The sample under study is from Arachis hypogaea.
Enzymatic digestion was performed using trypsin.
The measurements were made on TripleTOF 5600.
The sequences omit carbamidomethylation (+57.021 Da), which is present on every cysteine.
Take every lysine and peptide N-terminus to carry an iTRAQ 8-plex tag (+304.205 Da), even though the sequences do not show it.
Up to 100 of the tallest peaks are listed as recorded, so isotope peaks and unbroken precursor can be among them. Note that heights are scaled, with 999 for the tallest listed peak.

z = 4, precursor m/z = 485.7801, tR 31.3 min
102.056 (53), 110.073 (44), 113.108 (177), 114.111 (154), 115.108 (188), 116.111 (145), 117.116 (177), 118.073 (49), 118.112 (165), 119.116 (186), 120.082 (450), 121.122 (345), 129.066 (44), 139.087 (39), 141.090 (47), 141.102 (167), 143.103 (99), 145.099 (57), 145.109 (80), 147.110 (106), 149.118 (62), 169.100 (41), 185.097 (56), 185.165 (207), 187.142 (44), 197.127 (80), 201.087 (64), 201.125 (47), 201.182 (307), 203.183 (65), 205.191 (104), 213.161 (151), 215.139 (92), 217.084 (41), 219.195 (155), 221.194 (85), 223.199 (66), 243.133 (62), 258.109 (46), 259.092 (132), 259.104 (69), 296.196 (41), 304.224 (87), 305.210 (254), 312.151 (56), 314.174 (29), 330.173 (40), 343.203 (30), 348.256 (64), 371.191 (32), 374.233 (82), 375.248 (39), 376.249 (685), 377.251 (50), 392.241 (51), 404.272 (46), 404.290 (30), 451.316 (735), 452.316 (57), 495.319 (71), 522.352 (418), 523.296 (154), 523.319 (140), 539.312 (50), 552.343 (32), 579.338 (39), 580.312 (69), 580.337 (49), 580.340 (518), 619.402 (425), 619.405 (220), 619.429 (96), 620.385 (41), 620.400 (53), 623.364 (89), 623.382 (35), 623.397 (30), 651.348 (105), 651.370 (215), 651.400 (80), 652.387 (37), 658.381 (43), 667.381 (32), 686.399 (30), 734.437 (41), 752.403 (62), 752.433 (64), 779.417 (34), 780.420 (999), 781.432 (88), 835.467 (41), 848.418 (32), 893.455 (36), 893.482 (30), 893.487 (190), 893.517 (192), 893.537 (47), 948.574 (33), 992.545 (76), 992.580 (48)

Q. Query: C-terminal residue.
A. Residue: lysine (K).

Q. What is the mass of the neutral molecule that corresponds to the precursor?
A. 1939.091 Da, i.e. (m/z − 1.00728) × 4.

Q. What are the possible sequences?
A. AFGAELVLTDPAK
ID confidence: firm

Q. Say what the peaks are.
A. imm E 102.056; reporter 113.108; reporter 114.111; reporter 115.108; reporter 116.111; reporter 117.116; reporter 118.112; reporter 119.116; reporter 121.122; GA internal 129.066; LV-CO internal 185.165; LT-H2O internal 197.127; AE internal 201.087; LV internal 213.161; LT internal 215.139; TD internal 217.084; EL internal 243.133; GAE internal 258.109; tag ion 305.210; AEL internal 314.174; a1 348.256; GAEL internal 371.191; b1 376.249; b1 isotope 377.251; y1 451.316; y1 isotope 452.316; a2 495.319; y2 522.352; b2 523.319; a3 552.343; b3 580.340; y3 619.405; a4 623.382; b4 651.370; y4 734.437; b5 780.420; y5 835.467; b6 893.517; y6 948.574; b7 992.580

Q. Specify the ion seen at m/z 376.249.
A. m/z 376.249 corresponds to b1, i.e. the first residue (A), charge 1+.

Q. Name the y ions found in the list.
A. y1, y2, y3, y4, y5 and y6.

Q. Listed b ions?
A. b1, b2, b3, b4, b5, b6 and b7.

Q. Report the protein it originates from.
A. Cysteine synthase (Ahy_A05g024973, A0A445D7C3), residues 114 to 126; it is shared, with other genes numbering 4.